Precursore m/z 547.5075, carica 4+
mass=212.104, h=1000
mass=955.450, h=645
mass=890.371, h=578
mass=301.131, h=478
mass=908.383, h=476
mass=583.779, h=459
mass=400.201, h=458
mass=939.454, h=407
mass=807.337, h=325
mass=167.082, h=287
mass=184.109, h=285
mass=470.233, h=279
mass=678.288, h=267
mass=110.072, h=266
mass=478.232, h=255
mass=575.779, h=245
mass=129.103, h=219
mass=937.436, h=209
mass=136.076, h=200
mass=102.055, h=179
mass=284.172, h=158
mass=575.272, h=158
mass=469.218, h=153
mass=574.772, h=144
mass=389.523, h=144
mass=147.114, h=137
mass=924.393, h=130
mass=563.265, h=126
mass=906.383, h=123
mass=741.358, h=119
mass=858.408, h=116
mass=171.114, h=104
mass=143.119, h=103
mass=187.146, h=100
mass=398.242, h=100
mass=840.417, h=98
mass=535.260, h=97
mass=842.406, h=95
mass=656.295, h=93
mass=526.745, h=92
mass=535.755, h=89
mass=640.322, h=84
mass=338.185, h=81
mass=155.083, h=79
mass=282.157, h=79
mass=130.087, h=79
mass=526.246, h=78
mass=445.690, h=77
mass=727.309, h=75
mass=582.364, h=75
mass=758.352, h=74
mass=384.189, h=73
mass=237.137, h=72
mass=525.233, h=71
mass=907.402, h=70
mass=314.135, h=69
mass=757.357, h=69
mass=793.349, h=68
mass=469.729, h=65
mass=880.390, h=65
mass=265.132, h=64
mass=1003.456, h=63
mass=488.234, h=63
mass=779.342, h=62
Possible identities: {"YHVYDETIPNP[Oxidation]TDENVHK": "low", "YHVYDETIPNPTDENVH[Oxidation]K": "very low", "YHVYDETIP[Oxidation]NPTDENVHK": "very low"}
Measured neutral mass: 2186.001 Da
Peaks accounted for, assuming the first: 102.06: immonium E; 110.07: immonium H; 129.10: y1-H2O; 130.09: y1-NH3; 136.08: immonium Y; 147.11: y1; 184.11: int PN-CO; 212.10: int PN; 237.14: int HV; 284.17: y2; 301.13: b2; 389.52: y10+++; 400.20: b3; 445.69: b7-H2O++; 478.23: y8++; 526.25: y9-H2O++; 526.75: y9-NH3++; 563.27: b4; 574.77: y10-H2O++; 575.27: y10-NH3++; 583.78: y10++; 640.32: y11++; 678.29: b5; 741.36: y6; 779.34: a6; 807.34: b6; 842.41: y7; 880.39: a7; 890.37: b7-H2O; 908.38: b7; 937.44: y8-H2O; 955.45: y8; 1003.46: b8-H2O

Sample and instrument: Recorded for this sample: material: cells; genotype: wild type; treatment: electron donor: methanol; dose: 20 mM; medium: sulfate basal medium with cobalt and vitamin B12; time: mid-exponential phase. The proteins were cleaved with trypsin. Instrument: Orbitrap Exploris 480 (fragmentation by HCD).